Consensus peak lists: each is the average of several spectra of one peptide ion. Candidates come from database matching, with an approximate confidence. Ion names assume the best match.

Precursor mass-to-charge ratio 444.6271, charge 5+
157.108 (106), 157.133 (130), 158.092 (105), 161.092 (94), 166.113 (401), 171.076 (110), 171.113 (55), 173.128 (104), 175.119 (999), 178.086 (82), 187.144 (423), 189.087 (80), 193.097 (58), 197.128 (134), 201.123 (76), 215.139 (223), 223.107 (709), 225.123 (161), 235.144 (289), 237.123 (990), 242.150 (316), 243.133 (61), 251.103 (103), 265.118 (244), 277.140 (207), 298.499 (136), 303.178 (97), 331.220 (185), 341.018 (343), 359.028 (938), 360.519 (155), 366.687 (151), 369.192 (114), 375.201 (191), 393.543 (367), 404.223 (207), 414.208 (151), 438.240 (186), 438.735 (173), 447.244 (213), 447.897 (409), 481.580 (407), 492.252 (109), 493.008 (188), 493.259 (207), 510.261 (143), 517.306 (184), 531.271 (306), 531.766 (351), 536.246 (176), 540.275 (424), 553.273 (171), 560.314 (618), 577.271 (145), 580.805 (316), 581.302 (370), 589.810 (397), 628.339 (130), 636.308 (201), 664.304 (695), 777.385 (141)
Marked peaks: 157.108 is y1-H2O | 158.092 is y1-NH3 | 166.113 is y2 2+ | 171.113 is internal VA | 175.119 is y1 | 187.144 is internal IT-CO | 197.128 is internal IT-H2O | 215.139 is internal IT | 223.107 is a2 | 237.123 is internal TY-CO | 242.150 is internal QI | 251.103 is b2 | 265.118 is internal TY | 298.499 is y7 3+ | 331.220 is y2 | 360.519 is y9 3+ | 369.192 is y6 2+ | 393.543 is y10 3+ | 414.208 is internal REQ | 438.240 is y7-H2O 2+ | 438.735 is y7-NH3 2+ | 447.244 is y7 2+ | 447.897 is y11 3+ | 481.580 is y12 3+ | 531.271 is y9-H2O 2+ | 531.766 is y9-NH3 2+ | 536.246 is b4 | 540.275 is y9 2+ | 577.271 is internal YREQ | 580.805 is y10-H2O 2+ | 581.302 is y10-NH3 2+ | 589.810 is y10 2+ | 636.308 is a5 | 664.304 is b5 | 777.385 is b6
Best hit: SYREQITYVADRPGHDRR
Match probability: 99%
Modifications: none | Theoretical neutral mass: 2218.0992 Da | Explained intensity: 68% | Protein match: dTDP-glucose 4,6-dehydratase 1 (rfbB, P37759) | Position in protein: 286-303 | Taxon: Escherichia coli | Stretches of unproven order: S1-Y2, R3-E4, A10-D11, P13-D16

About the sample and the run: Species sampled: Escherichia coli. Fragmentation was done with HCD.